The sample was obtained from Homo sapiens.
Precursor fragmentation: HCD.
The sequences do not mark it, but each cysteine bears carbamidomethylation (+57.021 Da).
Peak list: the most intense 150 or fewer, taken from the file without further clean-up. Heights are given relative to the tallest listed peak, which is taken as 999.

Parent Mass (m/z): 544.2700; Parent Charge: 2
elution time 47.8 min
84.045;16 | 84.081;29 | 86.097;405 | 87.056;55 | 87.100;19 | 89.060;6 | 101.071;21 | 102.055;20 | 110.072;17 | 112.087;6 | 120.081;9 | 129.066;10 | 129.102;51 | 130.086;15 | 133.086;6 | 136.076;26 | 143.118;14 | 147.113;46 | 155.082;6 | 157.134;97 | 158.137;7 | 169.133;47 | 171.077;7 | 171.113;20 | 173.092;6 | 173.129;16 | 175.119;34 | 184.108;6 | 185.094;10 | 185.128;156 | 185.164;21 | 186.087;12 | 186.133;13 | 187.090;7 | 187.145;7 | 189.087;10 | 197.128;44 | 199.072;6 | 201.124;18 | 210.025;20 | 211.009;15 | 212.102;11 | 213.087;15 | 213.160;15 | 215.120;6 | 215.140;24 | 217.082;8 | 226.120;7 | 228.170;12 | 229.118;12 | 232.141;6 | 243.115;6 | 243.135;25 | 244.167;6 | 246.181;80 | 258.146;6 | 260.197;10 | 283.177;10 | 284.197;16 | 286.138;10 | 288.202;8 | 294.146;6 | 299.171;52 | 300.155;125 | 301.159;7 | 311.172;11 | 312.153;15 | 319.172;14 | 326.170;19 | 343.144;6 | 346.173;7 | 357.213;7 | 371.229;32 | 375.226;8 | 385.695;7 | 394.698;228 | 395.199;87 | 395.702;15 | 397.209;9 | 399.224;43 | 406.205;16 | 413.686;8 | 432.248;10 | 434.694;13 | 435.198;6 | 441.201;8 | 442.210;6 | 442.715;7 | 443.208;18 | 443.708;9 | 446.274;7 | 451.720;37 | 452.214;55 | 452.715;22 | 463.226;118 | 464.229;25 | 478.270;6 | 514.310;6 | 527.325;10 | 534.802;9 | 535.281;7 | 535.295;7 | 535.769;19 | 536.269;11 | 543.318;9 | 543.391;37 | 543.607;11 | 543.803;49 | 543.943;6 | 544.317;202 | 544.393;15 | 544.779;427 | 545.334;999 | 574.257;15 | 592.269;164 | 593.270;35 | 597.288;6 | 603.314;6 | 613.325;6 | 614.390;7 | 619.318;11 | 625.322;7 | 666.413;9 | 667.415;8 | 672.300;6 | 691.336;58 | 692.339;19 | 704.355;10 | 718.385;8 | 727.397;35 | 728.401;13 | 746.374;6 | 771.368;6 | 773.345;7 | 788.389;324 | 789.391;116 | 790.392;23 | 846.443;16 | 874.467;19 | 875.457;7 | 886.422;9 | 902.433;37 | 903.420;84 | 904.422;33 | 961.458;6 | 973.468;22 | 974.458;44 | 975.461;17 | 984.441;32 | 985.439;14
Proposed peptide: IAN(+0.98)PVEGSSGR
Confidence: 90%
PTMs: deamidation on N3; Monoisotopic mass: 1086.5306 Da; Intensity explained: 47%; Bonds covered: 10 of 10; Species: Homo sapiens; Neutral mass: 1086.525 Da; Stretches of unproven order: none
Annotated peaks: y1 at 175.119; y2 at 232.141; y3 at 319.172; y4 at 406.205; y5 at 463.226; y6 at 592.269; y7 at 691.336; y7++ at 346.173; y8 at 788.389; y8++ at 394.698; y9 at 903.420; y9++ at 452.214; y10 at 974.458; b2 at 185.128; b3 at 300.155; b4 at 397.209; b6 at 625.322; y3-H2O at 301.159; y6-H2O at 574.257; y8-NH3 at 771.368; y8-H2O++ at 385.695; y9-H2O++ at 443.208; b5-H2O at 478.270; a2 at 157.134; PV-CO internal at 169.133; N(+0.98)P-CO internal at 185.094; PV internal at 197.128; VE-CO internal at 201.124; N(+0.98)P internal at 213.087; VE internal at 229.118; VEG internal at 286.138; N(+0.98)PV internal at 312.153; PVE internal at 326.170; N(+0.98)PVE internal at 441.201; E-H2O immonium at 84.045; L/I immonium at 86.097; E immonium at 102.055; R-NH3 immonium at 112.087; L/I immonium isotope at 87.100; a2 isotope at 158.137; b2 isotope at 186.133; y8++ isotope at 395.199; y8++ 2nd isotope at 395.702; y9-H2O++ isotope at 443.708; y9++ isotope at 452.715; y5 isotope at 464.229; y6 isotope at 593.270; y7 isotope at 692.339; y8 isotope at 789.391; y8 2nd isotope at 790.392; y9 isotope at 904.422; y10 isotope at 975.461